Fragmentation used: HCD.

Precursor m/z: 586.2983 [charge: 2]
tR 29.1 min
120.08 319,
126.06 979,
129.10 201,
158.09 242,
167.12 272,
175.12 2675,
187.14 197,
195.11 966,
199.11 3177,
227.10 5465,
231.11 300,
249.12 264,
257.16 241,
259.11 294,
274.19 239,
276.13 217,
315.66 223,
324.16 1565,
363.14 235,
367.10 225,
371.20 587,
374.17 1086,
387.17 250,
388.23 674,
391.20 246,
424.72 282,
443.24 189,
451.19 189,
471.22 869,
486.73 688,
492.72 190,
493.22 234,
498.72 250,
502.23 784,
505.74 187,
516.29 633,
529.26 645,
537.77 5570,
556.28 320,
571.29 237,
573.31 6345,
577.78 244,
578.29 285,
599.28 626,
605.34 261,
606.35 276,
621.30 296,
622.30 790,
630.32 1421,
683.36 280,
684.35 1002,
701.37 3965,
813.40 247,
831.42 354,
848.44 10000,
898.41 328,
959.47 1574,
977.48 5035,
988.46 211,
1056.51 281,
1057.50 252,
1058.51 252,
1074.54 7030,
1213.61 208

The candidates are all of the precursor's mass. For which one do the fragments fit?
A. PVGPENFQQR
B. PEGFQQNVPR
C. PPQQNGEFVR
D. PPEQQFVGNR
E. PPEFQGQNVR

Candidate E.

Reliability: near certain
Fragment assignments: 120.08 [Imm-F]; 158.09 [y1-NH3]; 167.12 [a2]; 175.12 [y1]; 195.11 [b2]; 199.11 [int PE-CO]; 227.10 [int PE]; 257.16 [y2-NH3]; 274.19 [y2]; 276.13 [int FQ]; 324.16 [b3]; 371.20 [y3-NH3]; 374.17 [int PEF]; 388.23 [y3]; 424.72 [y7++]; 471.22 [b4]; 502.23 [int PEFQ]; 516.29 [y4]; 529.26 [y9-NH3++]; 537.77 [y9++]; 556.28 [y5-NH3]; 571.29 [a5]; 573.31 [y5]; 577.78 [precursor-NH3++]; 599.28 [b5]; 684.35 [y6-NH3]; 701.37 [y6]; 831.42 [y7-NH3]; 848.44 [y7]; 898.41 [b8]; 959.47 [y8-H2O]; 977.48 [y8]; 1074.54 [y9]